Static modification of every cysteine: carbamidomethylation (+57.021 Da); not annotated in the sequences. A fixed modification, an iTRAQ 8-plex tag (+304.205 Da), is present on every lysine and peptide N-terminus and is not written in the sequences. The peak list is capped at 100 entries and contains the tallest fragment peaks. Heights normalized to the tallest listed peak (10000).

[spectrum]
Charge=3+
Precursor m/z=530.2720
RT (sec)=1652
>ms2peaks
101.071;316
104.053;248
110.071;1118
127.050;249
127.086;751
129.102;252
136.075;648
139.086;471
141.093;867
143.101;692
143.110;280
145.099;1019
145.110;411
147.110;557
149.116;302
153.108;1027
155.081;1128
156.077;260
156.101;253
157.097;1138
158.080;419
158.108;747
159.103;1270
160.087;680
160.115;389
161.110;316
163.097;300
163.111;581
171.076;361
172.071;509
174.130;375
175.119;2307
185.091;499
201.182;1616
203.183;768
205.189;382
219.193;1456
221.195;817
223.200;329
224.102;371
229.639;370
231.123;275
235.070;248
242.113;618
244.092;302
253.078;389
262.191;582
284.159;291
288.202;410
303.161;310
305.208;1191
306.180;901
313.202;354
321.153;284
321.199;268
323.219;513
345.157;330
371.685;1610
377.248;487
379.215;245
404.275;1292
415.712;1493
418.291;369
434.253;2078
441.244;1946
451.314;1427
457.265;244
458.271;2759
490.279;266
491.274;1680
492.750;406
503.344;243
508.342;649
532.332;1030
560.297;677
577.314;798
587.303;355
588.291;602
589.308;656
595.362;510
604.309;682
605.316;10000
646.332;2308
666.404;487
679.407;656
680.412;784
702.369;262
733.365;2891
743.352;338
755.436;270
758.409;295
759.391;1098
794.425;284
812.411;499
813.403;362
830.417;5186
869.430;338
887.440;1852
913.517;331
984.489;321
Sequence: EGNPGPSGMP[+15.9949]GLR - probable, 95%
Molecular formula: C59[13C]7H109N20[15N]O22S
Precursor mass error: -2.5 ppm
Intensity explained: 54%
Bonds covered: 11 of 12
Observed mass: 1587.794 Da
Ions assigned:
* 104.053 = immonium M
* 127.086 = internal PG-CO
* 155.081 = internal PG
* 157.097 = internal PS-CO
* 171.076 = internal P[+15.9949]G
* 172.071 = internal GN
* 175.119 = y(1)
* 185.091 = internal PS
* 224.102 = internal GPS-H2O
* 229.639 = y(4)^2+
* 242.113 = internal GPS
* 284.159 = internal P[+15.9949]GL
* 288.202 = y(2)
* 415.712 = y(8)^2+
* 434.253 = b(1)
* 441.244 = y(4)-NH3
* 458.271 = y(4)
* 491.274 = b(2)
* 492.750 = y(10)^2+
* 587.303 = b(3)-H2O
* 588.291 = b(3)-NH3
* 589.308 = y(5)
* 605.316 = b(3)
* 646.332 = y(6)
* 702.369 = b(4)
* 733.365 = y(7)
* 759.391 = b(5)
* 812.411 = y(8)-H2O
* 830.417 = y(8)
* 869.430 = y(9)-H2O
* 887.440 = y(9)
* 984.489 = y(10)

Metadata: Organism: Penaeus vannamei. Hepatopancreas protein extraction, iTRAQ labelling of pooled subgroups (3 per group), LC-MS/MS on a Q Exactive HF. Proteins were subjected to digestion with trypsin. Instrument: Q Exactive HF.